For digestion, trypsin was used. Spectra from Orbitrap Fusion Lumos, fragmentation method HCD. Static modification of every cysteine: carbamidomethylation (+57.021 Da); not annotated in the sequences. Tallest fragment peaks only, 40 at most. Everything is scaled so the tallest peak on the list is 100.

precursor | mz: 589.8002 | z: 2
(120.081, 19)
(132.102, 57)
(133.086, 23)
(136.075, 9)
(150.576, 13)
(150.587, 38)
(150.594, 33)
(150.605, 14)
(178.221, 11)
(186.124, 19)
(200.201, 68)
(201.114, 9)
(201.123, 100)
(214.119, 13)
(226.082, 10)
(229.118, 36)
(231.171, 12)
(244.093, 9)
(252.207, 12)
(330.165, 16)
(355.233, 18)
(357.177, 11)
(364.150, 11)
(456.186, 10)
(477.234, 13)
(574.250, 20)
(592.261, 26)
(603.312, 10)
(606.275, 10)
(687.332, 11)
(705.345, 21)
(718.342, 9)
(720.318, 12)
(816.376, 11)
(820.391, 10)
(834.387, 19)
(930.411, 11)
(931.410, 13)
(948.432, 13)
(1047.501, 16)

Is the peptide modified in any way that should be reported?
None to report.

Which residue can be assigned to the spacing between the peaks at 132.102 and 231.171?
That is a gap of 99.069, so it matches valine (V) (residue mass 99.068).

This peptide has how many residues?
Peptide length = 10 residues.

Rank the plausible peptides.
DLTDFLENVL (confidence 99%)

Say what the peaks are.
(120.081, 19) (imm. F)
(132.102, 57) (y1)
(133.086, 23) (none)
(136.075, 9) (none)
(150.576, 13) (none)
(150.587, 38) (none)
(150.594, 33) (none)
(150.605, 14) (none)
(178.221, 11) (none)
(186.124, 19) (internal NV-CO)
(200.201, 68) (none)
(201.114, 9) (none)
(201.123, 100) (a2)
(214.119, 13) (internal NV)
(226.082, 10) (internal EN-H2O)
(229.118, 36) (b2)
(231.171, 12) (y2)
(244.093, 9) (internal EN)
(252.207, 12) (none)
(330.165, 16) (b3)
(355.233, 18) (none)
(357.177, 11) (internal LEN)
(364.150, 11) (internal TDF)
(456.186, 10) (none)
(477.234, 13) (internal LTDF)
(574.250, 20) (b5-H2O)
(592.261, 26) (b5)
(603.312, 10) (none)
(606.275, 10) (none)
(687.332, 11) (b6-H2O)
(705.345, 21) (b6)
(718.342, 9) (none)
(720.318, 12) (none)
(816.376, 11) (b7-H2O)
(820.391, 10) (none)
(834.387, 19) (b7)
(930.411, 11) (b8-H2O)
(931.410, 13) (b8-NH3)
(948.432, 13) (b8)
(1047.501, 16) (b9)

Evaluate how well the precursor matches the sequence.
Since the calculated m/z is 589.8006, the error works out to -0.7 ppm.

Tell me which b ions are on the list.
b2, b3, b5, b6, b7, b8 and b9.